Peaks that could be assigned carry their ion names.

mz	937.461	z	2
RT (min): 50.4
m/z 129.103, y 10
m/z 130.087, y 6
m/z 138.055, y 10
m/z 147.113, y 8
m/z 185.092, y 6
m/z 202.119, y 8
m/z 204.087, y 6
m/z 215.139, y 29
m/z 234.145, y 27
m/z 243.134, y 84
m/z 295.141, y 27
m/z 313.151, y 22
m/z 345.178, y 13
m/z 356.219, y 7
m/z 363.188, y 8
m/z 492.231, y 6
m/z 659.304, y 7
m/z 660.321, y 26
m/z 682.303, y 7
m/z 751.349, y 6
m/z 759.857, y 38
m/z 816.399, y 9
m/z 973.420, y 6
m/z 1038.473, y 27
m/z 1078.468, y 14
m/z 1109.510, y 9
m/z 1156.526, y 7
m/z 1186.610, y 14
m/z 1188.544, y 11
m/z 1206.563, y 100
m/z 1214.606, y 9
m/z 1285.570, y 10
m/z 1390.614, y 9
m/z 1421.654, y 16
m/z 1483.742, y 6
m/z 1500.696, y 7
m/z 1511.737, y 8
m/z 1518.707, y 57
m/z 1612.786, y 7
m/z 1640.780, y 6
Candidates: no confident match
Measured neutral mass: 1872.907 Da

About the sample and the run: The protease used was trypsin. Instrument and fragmentation method: Orbitrap Fusion Lumos, HCD.